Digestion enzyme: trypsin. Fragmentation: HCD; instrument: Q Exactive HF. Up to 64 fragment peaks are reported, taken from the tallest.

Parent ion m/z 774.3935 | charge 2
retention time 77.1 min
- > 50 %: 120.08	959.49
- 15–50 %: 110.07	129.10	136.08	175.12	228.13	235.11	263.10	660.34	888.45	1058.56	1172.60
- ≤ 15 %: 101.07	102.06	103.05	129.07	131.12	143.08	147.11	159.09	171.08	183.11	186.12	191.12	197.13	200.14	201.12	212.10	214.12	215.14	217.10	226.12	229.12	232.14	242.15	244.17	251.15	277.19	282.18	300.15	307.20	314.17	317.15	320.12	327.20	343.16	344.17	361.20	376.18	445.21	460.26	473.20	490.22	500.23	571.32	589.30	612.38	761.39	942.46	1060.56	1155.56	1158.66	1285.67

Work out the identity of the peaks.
[(175.12, "y1 +R"), (361.20, "y2 +W"), (460.26, "y3 +V"), (1058.56, "y9"), (1172.60, "y10 +N"), (1285.67, "y11 +L"), (263.10, "b2 +FD"), (376.18, "b3 +L"), (490.22, "b4 +N"), (589.30, "b5 +V"), (888.45, "b8 +ADI"), (959.49, "b9 +A"), (344.17, "y2-NH3"), (473.20, "b4-NH3"), (942.46, "b9-NH3"), (235.11, "a2"), (186.12, "int NV-CO"), (200.14, "int LN-CO"), (201.12, "int DL-CO"), (214.12, "int NV"), (228.13, "int LN"), (229.12, "int DL"), (300.15, "int ADI"), (314.17, "int IAE"), (327.20, "int LNV"), (343.16, "int DLN"), (102.06, "imm. E"), (120.08, "imm. F"), (159.09, "imm. W")]

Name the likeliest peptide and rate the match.
  FDLNVADIAEVWR, 0.90

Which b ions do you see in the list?
b2, b3, b4, b5, b8 and b9.

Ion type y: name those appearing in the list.
y1, y2, y3, y9, y10 and y11.